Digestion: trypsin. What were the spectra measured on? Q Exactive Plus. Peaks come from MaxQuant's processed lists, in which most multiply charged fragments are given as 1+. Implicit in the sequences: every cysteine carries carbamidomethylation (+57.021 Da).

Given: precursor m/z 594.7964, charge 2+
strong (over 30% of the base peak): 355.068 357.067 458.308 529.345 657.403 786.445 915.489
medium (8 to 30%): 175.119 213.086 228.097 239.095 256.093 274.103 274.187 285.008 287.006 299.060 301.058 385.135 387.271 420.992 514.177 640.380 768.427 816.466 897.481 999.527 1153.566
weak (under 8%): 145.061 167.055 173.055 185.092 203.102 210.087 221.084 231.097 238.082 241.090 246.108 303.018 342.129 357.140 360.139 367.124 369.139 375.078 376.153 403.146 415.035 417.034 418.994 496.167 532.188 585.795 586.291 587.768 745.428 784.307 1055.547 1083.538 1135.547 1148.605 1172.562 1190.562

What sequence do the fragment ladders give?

The precursor is at m/z 594.7964, its charge is 2+, and its neutral mass is 1187.578 Da.

y ladder (C-terminus first), start = water + proton (19.018):
y1 175.119: +156.101 = R
y2 274.187: +99.068 = V
y3 387.271: +113.084 = L/I
y4 458.308: +71.037 = A
y5 529.345: +71.037 = A
y6 657.403: +128.058 = Q
y7 786.445: +129.042 = E
y8 915.489: +129.044 = E
Delta mass, final y ion to intact peptide (MH+): 273.10 = a gap that may be C(+57.02) + L/I, or S + W (this step gives no order)

Take a proton (1.007) as the start and read the b series from the N-terminus:
b2 173.055: +172.048 = a gap that may be D + G (this step gives no order)
b3 274.103: +101.048 = T
b4 403.146: +129.043 = E
b5 532.188: +129.042 = E

Sequence with mass gaps: [172.048]TEEQAALVR. I and L are not distinguished.

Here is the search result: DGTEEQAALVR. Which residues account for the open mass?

172.048: DG, 172.048 by calculation
The peptide's calculated mass is 1187.578 Da.

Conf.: 99%
Peak assignments:
* 145.061 = a2
* 173.055 = b2
* 175.119 = y1
* 203.102 = internal TE-CO
* 213.086 = internal TE-H2O
* 231.097 = internal TE
* 246.108 = a3
* 256.093 = b3-H2O
* 274.103 = b3
* 274.187 = y2
* 342.129 = internal TEE-H2O
* 360.139 = internal TEE
* 385.135 = b4-H2O
* 387.271 = y3
* 403.146 = b4
* 458.308 = y4
* 514.177 = b5-H2O
* 529.345 = y5
* 532.188 = b5
* 585.795 = p-H2O++
* 640.380 = y6-NH3
* 657.403 = y6
* 784.307 = b8-H2O
* 786.445 = y7
* 897.481 = y8-H2O
* 915.489 = y8
* 1055.547 = y10-H2O